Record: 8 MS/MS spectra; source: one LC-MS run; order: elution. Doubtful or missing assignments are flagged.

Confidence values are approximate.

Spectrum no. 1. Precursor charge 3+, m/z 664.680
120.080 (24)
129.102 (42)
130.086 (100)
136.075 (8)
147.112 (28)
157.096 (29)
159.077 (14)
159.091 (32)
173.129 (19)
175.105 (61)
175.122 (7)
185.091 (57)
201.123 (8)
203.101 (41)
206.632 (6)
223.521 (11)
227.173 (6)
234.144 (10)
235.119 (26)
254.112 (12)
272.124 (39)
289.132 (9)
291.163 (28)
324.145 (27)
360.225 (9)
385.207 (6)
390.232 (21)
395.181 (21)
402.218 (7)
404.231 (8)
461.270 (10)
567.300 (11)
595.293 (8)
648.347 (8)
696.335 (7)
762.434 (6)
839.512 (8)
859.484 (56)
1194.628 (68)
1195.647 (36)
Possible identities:
#1 TTSLAWHPTHPSTLAVGSK picked at isotope +1	99%
Share of listed intensity explained: 79%
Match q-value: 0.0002
Order taken from the database: S3-H7, P8-H10, S12-L14
Annotation: 129.10 is y1-H2O, 130.09 is y1-NH3, 147.11 is y1, 157.10 is int(VG), 159.09 is Imm-W, 173.13 is int(SL-CO), 175.11 is a2, 185.09 is b2-H2O, 201.12 is int(SL), 203.10 is b2, 234.14 is y2, 235.12 is int(HP), 272.12 is b3-H2O, 291.16 is y3, 324.15 is int(WH), 385.21 is b4-H2O, 390.23 is y4, 395.18 is int(AWH), 461.27 is y5, 762.43 is y8, 859.48 is y9, 1194.63 is y12

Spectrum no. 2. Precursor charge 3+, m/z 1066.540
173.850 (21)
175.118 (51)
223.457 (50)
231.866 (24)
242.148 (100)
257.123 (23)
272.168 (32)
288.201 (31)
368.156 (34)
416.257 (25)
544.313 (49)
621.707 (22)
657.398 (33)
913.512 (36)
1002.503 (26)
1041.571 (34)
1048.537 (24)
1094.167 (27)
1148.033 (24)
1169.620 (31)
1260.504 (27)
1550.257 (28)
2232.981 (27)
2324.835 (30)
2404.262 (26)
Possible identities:
#1 LQLSSAFQQQQQQQQQQQQQQLQQLR picked at isotope +1	90%
Share of listed intensity explained: 50%
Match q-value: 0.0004
Order taken from the database: L1-Q2, L3-Q17
Annotation: 175.12 is y1, 242.15 is b2, 257.12 is int(QQ), 288.20 is y2, 416.26 is y3, 544.31 is y4, 657.40 is y5, 913.51 is y7, 1041.57 is y8, 1169.62 is y9

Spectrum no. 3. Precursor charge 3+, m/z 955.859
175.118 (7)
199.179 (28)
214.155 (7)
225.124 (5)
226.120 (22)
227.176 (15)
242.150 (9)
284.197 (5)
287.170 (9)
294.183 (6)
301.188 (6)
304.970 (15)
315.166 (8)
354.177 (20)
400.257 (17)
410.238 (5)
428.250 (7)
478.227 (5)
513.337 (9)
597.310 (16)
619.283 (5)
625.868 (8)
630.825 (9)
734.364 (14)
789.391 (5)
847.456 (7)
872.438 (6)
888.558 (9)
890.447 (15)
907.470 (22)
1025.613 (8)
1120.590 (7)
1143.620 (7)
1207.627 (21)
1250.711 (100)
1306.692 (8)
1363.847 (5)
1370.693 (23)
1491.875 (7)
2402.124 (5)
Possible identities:
#1 QLEQHGLTPQQIQIPQHTTLAIITR picked at isotope +1	90%
Share of listed intensity explained: 61%
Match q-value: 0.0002
Order taken from the database: Q1-L2, E3-T8, P9-Q11, Q13-I14, P15-Q16, T18-T24
Annotation: 175.12 is y1, 199.18 is int(II-CO), 214.16 is a2, 225.12 is b2-NH3, 226.12 is int(PQ), 227.18 is int(II), 242.15 is b2, 354.18 is int(PQQ), 619.28 is b5-NH3, 625.87 is y11 2+, 630.83 is b11 2+, 789.39 is b7-NH3, 847.46 is b15-H2O 2+, 888.56 is y8, 890.45 is b8-NH3, 907.47 is b8, 1025.61 is y9, 1250.71 is y11, 1491.88 is y13

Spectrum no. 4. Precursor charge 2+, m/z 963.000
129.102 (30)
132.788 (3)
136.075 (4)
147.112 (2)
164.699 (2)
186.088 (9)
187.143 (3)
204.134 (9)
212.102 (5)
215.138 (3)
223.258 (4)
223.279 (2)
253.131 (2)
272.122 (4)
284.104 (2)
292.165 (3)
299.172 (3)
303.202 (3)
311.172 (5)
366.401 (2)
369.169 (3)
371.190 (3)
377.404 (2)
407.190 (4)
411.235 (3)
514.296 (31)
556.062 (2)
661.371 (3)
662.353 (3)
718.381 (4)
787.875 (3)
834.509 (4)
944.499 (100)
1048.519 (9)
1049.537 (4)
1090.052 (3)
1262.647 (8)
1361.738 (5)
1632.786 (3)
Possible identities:
#1 YKDGVVTIGC[Carbamidomethyl]IGFPNVGK picked at isotope +1	99%
Share of listed intensity explained: 44%
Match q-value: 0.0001
Order taken from the database: Y1-K2, G4-V5, T7-I8, G9-I11, P14-N15
Annotation: 129.10 is y1-H2O, 136.08 is Imm-Y, 147.11 is y1, 204.13 is y2, 272.12 is int(DGV), 292.17 is b2, 303.20 is y3, 311.17 is int(PNV), 371.19 is int(DGVV), 407.19 is b3, 514.30 is y5, 661.37 is y6, 662.35 is b6, 718.38 is y7, 1048.52 is y10, 1262.65 is y12, 1361.74 is y13

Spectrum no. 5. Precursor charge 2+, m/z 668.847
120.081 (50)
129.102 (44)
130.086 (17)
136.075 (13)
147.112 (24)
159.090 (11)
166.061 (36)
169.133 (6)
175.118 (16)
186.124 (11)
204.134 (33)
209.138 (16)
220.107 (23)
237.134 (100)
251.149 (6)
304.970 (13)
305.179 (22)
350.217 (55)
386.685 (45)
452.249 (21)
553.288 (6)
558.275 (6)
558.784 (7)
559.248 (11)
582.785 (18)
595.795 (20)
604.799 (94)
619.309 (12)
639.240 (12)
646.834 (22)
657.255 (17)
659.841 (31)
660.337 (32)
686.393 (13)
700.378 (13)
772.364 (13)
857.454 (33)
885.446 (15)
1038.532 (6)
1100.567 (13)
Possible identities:
#1 VHLVGIDIFTGK, carrying a calcium ion in place of two protons (+37.947 Da) at an undetermined site	90%
Annotation: 120.08 is Imm-F, 129.10 is y1-H2O, 130.09 is y1-NH3, 147.11 is y1, 186.12 is y2-H2O, 204.13 is y2, 209.14 is a2, 237.13 is b2, 251.15 is int(HL), 305.18 is y3, 350.22 is b3, 386.69 is b7 2+, 452.25 is y4, 558.28 is b10-H2O 2+, 595.80 is b11 2+, 619.31 is y11 2+, 659.84 is precursor-H2O 2+, 660.34 is precursor-NH3 2+, 772.36 is b7, 857.45 is a8, 885.45 is b8, 1100.57 is y10

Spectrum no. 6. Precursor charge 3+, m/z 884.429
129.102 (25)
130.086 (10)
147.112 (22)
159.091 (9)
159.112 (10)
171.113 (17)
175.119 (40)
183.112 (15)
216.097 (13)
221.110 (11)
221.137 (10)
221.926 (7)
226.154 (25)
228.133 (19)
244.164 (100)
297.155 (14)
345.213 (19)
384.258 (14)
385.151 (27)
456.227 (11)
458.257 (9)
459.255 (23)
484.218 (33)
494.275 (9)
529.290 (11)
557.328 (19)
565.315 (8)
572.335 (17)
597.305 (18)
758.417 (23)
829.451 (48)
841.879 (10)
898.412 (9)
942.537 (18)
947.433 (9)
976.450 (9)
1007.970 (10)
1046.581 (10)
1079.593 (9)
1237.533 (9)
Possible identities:
#1 HLLPPSGAAAAAAAAAAC[Carbamidomethyl]TAASTSYYGR picked at isotope +3	25%
#2 GLYSDAELQQC[Carbamidomethyl]LAAAQAASQHIFR picked at isotope +3	10%
Annotation (top candidate): 175.12 is y1, 458.26 is b10 2+, 529.29 is b12 2+

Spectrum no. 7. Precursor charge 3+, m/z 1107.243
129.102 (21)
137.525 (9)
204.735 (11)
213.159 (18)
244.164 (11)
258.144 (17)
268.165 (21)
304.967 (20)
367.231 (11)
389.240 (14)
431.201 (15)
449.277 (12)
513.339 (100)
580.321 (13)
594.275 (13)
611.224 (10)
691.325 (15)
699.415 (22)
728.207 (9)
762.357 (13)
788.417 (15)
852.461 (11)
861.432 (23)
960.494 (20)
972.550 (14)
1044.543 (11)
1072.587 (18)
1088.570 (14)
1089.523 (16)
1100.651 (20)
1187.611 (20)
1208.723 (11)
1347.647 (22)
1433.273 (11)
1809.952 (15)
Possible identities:
#1 IVVHMAHALKPGEFGLASIC[Carbamidomethyl]N[Deamidated]GGGGASALLIEK picked at isotope +1	90%
Share of listed intensity explained: 33%
Order taken from the database: I1-V2, V3-H4, A6-H7, A8-L9, P11-I19, G22-L30, I31-K33
Annotation: 129.10 is y1-H2O, 213.16 is b2, 258.14 is y2-H2O, 389.24 is y3, 449.28 is b4, 580.32 is b5, 788.42 is b7, 972.55 is b9, 1072.59 is y12, 1100.65 is b10, 1187.61 is y13, 1347.65 is y14

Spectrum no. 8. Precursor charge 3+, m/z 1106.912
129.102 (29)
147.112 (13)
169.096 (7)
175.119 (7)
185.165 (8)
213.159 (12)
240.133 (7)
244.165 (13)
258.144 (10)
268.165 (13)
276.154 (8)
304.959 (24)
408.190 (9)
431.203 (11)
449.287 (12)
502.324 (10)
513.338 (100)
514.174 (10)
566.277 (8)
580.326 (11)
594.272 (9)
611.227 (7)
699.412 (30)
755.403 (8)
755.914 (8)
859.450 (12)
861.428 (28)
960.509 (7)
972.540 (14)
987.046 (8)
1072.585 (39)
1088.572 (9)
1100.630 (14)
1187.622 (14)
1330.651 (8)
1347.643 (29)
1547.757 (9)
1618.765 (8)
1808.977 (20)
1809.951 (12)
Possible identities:
#1 IVVHMAHALKPGEFGLASIC[Carbamidomethyl]N[Deamidated]GGGGASALLIEK	90%
Share of listed intensity explained: 41%
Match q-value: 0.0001
Order taken from the database: I1-V2, V3-H4, A6-A8, P11-A17, S18-I19, G22-L29
Annotation: 129.10 is y1-H2O, 147.11 is y1, 185.17 is a2, 213.16 is b2, 258.14 is y2-H2O, 276.15 is y2, 449.29 is b4, 502.32 is y4, 580.33 is b5, 859.45 is b8, 972.54 is b9, 1072.59 is y12, 1100.63 is b10, 1187.62 is y13, 1330.65 is y14-NH3, 1347.64 is y14, 1547.76 is y16

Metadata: Sampled organism(s): Mus musculus. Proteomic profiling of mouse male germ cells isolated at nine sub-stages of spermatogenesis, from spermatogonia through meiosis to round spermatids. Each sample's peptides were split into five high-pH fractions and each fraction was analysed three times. The sample: material: male germ cells; fraction: fraction 5. Enzymatic digestion was performed using trypsin. Instrument: Q Exactive HF; fragmentation: HCD.